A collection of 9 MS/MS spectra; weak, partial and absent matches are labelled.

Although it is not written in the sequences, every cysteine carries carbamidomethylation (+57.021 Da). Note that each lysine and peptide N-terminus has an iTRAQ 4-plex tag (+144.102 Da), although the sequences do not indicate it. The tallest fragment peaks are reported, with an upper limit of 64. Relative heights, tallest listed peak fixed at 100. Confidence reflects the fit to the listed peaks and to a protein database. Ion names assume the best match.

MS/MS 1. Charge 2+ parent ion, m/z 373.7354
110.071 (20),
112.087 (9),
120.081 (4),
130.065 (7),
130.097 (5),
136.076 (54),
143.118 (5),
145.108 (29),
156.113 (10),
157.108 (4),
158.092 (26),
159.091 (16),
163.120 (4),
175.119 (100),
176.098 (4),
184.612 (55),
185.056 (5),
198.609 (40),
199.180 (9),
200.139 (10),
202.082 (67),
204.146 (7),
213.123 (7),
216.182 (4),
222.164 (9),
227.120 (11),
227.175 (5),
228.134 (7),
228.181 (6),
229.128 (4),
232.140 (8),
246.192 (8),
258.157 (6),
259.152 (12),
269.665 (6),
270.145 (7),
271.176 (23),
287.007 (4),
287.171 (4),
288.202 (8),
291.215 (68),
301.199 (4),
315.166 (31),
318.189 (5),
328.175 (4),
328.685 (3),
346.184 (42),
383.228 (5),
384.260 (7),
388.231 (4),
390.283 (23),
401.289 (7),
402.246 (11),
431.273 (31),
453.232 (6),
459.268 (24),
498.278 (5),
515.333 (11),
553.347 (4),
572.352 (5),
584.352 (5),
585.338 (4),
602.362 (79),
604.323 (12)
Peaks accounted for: nothing assigned
Candidates, best first: unassigned

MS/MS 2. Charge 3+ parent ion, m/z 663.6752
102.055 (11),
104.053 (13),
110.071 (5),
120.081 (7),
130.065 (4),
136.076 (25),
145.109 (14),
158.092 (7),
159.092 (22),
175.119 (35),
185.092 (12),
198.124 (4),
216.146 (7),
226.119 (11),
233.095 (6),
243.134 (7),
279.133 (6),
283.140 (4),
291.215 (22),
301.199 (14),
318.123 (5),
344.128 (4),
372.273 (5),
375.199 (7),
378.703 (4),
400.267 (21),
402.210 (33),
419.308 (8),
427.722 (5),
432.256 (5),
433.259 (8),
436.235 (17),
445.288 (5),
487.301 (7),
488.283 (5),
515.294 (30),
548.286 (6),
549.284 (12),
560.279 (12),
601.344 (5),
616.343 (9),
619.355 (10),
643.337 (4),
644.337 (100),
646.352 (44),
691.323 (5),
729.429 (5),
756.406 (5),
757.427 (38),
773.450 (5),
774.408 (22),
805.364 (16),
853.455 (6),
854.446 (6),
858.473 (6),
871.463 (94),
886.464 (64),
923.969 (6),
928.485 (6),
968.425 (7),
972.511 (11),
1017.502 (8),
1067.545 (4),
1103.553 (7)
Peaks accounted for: nothing assigned
Candidates, best first: no confident match

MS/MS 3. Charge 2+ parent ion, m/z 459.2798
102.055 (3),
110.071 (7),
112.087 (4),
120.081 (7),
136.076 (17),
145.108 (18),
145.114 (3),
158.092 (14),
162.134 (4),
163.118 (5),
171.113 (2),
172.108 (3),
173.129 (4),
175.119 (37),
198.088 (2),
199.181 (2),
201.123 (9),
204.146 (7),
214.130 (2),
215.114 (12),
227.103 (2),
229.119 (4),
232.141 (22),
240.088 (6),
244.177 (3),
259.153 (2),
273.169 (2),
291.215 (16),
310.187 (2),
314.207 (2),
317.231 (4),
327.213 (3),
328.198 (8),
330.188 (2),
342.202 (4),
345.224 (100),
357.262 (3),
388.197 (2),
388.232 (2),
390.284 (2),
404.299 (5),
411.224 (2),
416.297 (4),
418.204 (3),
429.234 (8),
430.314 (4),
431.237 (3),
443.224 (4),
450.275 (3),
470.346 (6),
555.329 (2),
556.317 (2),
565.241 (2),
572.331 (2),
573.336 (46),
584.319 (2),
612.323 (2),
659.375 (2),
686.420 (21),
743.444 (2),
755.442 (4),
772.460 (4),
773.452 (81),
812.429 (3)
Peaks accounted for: 112.087: R-NH3 immonium, 145.108: whole tag, 158.092: y1-NH3, 171.113: internal LG, 175.119: y1, 201.123: internal ID-CO, 204.146: a1, 214.130: y2-H2O, 215.114: y2-NH3, 229.119: internal ID, 232.141: b1, 317.231: a2, 327.213: b2-H2O, 328.198: y3-NH3, 342.202: internal LID, 345.224: b2, 430.314: a3, 443.224: y4-NH3, 450.275: precursor-H2O 2+, 555.329: b4-H2O, 573.336: b4, 686.420: b5, 743.444: b6
Candidates, best first:
#1 SLIDLGR [low]

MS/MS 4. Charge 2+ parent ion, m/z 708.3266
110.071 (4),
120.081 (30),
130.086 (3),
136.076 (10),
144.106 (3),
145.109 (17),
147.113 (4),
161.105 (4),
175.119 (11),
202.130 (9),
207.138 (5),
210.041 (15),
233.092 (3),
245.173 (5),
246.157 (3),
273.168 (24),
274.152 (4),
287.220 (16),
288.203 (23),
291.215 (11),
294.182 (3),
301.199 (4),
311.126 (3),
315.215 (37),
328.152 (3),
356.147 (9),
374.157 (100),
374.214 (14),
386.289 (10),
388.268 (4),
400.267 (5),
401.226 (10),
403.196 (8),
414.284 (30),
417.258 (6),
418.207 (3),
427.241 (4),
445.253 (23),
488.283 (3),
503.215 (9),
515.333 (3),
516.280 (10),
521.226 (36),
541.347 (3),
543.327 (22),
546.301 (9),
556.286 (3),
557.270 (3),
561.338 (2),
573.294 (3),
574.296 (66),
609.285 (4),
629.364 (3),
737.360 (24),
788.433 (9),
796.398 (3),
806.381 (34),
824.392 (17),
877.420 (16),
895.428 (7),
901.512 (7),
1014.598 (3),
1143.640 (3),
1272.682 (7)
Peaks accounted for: nothing assigned
Candidates, best first: none found

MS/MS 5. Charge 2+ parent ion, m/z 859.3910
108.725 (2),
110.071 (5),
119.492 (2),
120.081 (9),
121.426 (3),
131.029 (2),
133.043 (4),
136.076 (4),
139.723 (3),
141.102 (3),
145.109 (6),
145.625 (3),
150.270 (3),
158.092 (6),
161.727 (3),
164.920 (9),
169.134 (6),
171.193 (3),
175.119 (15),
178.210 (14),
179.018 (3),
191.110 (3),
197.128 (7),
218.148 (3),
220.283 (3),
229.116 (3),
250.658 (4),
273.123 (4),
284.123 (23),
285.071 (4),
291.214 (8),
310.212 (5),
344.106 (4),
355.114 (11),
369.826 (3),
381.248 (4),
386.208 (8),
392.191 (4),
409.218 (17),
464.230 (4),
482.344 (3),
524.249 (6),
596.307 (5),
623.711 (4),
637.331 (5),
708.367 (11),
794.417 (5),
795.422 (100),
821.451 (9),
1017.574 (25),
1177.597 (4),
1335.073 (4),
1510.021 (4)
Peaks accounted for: nothing assigned
Candidates, best first: unidentified

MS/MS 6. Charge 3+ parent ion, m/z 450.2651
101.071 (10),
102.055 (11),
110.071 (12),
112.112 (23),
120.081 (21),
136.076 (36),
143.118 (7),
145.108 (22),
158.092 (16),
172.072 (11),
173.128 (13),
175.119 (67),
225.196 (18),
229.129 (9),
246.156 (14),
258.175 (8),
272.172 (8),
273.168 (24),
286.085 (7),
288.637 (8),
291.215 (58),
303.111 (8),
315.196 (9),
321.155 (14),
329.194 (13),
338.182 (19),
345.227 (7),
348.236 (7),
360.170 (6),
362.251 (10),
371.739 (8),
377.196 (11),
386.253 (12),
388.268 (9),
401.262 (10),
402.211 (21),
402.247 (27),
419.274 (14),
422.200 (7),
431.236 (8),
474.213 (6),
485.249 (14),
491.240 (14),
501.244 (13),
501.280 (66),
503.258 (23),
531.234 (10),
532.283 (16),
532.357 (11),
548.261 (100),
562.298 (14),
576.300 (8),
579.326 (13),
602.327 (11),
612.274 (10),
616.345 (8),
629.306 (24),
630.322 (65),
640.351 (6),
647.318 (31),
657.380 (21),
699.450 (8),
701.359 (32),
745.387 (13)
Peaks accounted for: 101.071: Q immonium, 102.055: E immonium, 136.076: Y immonium, 145.108: whole tag, 158.092: y1-NH3, 175.119: y1, 272.172: b3 2+, 321.155: y2-NH3, 329.194: b4 2+, 338.182: y2, 562.298: y4-NH3, 579.326: y4, 640.351: b4-NH3, 657.380: b4
Candidates, best first:
#1 RLENLQIYR [fairly high]
Formula: C57[13C]3H101N18[15N]O16; Taxon: Mus musculus

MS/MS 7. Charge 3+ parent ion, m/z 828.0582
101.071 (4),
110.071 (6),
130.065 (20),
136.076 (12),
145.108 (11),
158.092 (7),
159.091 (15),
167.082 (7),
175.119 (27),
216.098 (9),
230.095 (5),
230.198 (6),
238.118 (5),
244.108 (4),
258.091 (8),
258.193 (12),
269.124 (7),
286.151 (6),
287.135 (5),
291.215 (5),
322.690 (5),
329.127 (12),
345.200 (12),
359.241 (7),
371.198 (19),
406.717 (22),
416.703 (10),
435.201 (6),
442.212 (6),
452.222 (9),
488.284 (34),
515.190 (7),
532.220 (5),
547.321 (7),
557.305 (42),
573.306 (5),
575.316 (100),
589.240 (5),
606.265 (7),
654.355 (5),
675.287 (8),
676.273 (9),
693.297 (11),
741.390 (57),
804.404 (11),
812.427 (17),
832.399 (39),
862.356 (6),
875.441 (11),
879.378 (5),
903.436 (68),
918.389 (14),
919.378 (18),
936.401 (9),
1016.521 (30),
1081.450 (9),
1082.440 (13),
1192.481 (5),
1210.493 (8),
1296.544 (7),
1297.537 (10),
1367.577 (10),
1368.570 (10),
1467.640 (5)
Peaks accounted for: nothing assigned
Candidates, best first: no reliable match

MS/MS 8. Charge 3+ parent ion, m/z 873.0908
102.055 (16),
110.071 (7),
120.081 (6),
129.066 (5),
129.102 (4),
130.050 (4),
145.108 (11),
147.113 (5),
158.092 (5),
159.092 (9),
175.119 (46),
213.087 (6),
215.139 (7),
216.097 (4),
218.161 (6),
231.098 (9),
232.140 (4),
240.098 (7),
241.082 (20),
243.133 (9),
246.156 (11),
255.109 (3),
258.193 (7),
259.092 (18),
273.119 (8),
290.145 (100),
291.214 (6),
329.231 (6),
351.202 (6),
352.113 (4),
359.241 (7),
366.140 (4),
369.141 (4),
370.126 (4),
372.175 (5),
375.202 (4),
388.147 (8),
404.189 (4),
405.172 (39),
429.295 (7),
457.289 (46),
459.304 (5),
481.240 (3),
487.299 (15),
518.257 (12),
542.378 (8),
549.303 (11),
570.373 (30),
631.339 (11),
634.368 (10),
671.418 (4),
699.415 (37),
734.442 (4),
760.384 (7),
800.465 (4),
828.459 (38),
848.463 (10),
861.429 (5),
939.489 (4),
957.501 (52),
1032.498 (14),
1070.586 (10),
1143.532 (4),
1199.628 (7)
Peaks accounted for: nothing assigned
Candidates, best first: unidentified

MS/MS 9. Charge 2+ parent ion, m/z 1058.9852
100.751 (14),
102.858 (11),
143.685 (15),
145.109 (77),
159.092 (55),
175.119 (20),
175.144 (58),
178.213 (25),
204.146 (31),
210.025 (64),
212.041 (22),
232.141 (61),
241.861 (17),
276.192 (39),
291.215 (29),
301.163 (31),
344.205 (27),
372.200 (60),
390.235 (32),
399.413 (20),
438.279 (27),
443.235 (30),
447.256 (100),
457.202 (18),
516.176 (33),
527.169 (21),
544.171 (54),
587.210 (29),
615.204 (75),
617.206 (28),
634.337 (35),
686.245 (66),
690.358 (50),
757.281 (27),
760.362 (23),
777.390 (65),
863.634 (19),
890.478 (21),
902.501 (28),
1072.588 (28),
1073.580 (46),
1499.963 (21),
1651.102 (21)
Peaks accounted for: nothing assigned
Candidates, best first: no confident match

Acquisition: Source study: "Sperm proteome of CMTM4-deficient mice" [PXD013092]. Taxonomy: Mus musculus. Sample conditions: material: sperm; itraq mix: Cmtm4 knockout and wild type. Enzymatic digestion was performed using trypsin. MS used: Q Exactive.